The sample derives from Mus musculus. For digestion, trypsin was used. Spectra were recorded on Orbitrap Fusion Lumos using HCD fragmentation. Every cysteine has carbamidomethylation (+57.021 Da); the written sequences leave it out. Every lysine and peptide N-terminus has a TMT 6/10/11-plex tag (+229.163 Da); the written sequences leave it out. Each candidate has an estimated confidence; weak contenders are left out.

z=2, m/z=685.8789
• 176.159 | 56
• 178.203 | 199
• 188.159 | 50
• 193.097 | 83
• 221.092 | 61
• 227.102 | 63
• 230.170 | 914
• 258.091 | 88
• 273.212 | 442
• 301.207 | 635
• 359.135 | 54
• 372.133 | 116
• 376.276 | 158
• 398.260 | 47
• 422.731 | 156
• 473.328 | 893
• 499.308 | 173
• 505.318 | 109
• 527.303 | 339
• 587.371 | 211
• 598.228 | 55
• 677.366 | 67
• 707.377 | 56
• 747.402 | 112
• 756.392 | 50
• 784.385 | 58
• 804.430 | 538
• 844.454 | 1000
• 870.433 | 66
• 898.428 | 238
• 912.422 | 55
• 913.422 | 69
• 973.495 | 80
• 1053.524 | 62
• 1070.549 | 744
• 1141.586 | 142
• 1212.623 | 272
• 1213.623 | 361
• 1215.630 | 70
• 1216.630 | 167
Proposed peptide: APEPCNPK
Estimated confidence: near certain, 99%
Monoisotopic mass: 1369.7430 Da | Matched intensity: 74% | Backbone bonds with an ion: 7 of 7 | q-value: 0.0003 | From protein: Cornifin-A (Sprr1a, Q62266) | Position in protein: 68-75 | Residues whose order the peaks leave open: none
Peaks accounted for: 227.102 (internal PE), 230.170 (whole tag), 258.091 (internal PC), 273.212 (a1), 301.207 (b1), 372.133 (internal PCN), 376.276 (y1), 398.260 (b2), 422.731 (y5^2), 473.328 (y2), 499.308 (a3), 527.303 (b3), 587.371 (y3), 598.228 (internal PEPCN), 677.366 (p-NH3^2), 747.402 (y4), 756.392 (a5), 784.385 (b5), 844.454 (y5), 870.433 (a6), 898.428 (b6), 973.495 (y6), 1053.524 (y7-NH3), 1070.549 (y7)